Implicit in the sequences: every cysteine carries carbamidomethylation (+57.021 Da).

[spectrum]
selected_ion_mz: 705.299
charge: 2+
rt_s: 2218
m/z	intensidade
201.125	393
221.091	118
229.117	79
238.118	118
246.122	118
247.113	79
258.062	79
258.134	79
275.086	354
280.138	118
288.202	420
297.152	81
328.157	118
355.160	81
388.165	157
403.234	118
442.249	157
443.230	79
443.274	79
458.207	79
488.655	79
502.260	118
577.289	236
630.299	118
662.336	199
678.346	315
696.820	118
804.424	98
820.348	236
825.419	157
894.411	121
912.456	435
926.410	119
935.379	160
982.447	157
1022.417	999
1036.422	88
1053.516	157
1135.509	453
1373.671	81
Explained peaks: y2+ at 288.202, y3+ at 403.234, y7+ at 820.348, y8+ at 935.379, y9+ at 1022.417, y10+ at 1135.509, b2+ at 275.086, b3+ at 388.165
Match: NCLSDDCAADLR
Reliability: 90%
Formula: C53H88N18O23S2; Share of listed intensity explained: 39%; Cleavages seen: 6 of 11; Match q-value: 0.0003; Precursor neutral mass: 1408.583 Da

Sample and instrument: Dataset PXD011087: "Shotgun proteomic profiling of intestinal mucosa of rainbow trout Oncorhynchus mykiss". The sample was obtained from Oncorhynchus mykiss. Conditions of this sample: material: posterior intestinal mucosa; treatment: mock exposure (sterile tryptic soya broth); time: 3 days post exposure; extract: FASP tryptic digest. The sample was digested using trypsin. Mass spectrometer used: TripleTOF 5600.